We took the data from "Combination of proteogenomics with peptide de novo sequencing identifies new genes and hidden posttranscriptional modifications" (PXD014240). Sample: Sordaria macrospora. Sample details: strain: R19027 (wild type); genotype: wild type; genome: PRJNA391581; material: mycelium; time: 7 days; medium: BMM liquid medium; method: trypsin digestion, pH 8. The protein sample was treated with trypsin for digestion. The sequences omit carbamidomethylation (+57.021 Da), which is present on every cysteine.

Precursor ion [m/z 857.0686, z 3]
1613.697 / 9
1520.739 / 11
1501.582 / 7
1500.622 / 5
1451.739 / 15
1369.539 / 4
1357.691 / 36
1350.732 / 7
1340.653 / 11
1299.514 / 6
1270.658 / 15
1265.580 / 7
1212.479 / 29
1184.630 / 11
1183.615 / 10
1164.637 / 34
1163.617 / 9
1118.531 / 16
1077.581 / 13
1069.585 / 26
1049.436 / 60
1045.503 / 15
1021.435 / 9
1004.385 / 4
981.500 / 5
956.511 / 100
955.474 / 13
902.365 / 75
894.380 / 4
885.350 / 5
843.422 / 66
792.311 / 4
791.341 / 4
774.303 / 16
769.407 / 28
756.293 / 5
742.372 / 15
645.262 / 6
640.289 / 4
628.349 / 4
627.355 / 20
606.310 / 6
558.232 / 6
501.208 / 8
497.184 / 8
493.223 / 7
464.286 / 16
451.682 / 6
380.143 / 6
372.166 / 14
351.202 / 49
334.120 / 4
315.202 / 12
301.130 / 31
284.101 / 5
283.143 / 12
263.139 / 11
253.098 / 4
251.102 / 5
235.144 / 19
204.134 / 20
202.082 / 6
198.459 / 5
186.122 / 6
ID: YHAEGSEQFYSSNIITDYLFGK, 99%
Error: +1.2 ppm
Cleavages seen: 19 of 21
Source protein: Presequence protease, mitochondrial (SMACR_03974, A0A8S9A2H5)
Residues: 389-410
Taxon: Sordaria macrospora
Observed mass: 2568.184 Da
Order taken from the database: Y1-H2, G21-K22
Fragment matches: {"204.134": "y2", "351.202": "y3", "464.286": "y4", "627.355": "y5", "742.372": "y6", "843.422": "y7", "956.511": "y8", "1069.585": "y9", "1183.615": "y10", "1270.658": "y11", "1357.691": "y12", "1520.739": "y13", "301.130": "b2", "372.166": "b3", "501.208": "b4", "558.232": "b5", "645.262": "b6", "774.303": "b7", "902.365": "b8", "451.682": "b8^2", "1049.436": "b9", "1212.479": "b10", "1299.514": "b11", "1500.622": "b13", "1613.697": "b14", "186.122": "y2-H2O", "1340.653": "y12-NH3", "756.293": "b7-H2O", "885.350": "b8-NH3", "1369.539": "b12-NH3", "1021.435": "a9", "202.082": "int SN", "251.102": "int YS", "380.143": "int TDY"}